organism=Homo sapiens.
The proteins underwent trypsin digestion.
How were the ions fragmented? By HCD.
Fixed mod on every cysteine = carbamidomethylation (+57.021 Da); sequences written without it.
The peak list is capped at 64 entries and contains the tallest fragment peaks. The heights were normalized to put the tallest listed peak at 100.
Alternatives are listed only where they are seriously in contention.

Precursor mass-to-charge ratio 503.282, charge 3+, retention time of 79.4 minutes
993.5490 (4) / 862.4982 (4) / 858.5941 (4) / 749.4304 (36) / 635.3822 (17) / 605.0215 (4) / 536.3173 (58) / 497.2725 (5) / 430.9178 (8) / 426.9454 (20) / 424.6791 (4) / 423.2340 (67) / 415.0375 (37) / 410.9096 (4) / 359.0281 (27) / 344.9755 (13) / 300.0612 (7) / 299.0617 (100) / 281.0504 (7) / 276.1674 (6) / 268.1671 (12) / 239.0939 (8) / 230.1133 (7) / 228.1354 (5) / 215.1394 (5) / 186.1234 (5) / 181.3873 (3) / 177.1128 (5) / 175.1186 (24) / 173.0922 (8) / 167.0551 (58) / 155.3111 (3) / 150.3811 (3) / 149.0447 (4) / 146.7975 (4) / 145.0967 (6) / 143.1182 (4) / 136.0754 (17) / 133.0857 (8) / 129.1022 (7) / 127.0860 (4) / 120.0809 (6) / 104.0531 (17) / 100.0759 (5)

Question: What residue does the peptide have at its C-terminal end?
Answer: Arginine [R].

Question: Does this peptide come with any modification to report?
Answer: Modifications to report: none.

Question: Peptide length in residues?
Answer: 13 residues long.

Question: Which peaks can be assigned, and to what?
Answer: 175.12 -> y1+ +R | 276.17 -> y2+ +T | 423.23 -> y3+ +F | 536.32 -> y4+ +I | 635.38 -> y5+ +V | 749.43 -> y6+ +N | 862.50 -> y7+ +L | 993.55 -> y8+ +M | 497.27 -> y8++ | 173.09 -> b2+ +AT | 268.17 -> b3-H2O+ | 145.10 -> a2+ | 215.14 -> internal TL | 228.14 -> internal LN | 230.11 -> internal TQ | 104.05 -> immonium M | 120.08 -> immonium F

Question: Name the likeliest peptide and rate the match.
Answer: ATLTQMLNVIFTR
Confidence in the match: firm

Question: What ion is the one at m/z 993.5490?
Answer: At m/z 993.5490 the ion is y8+, which denotes the last 8 residues (MLNVIFTR), charge 1+.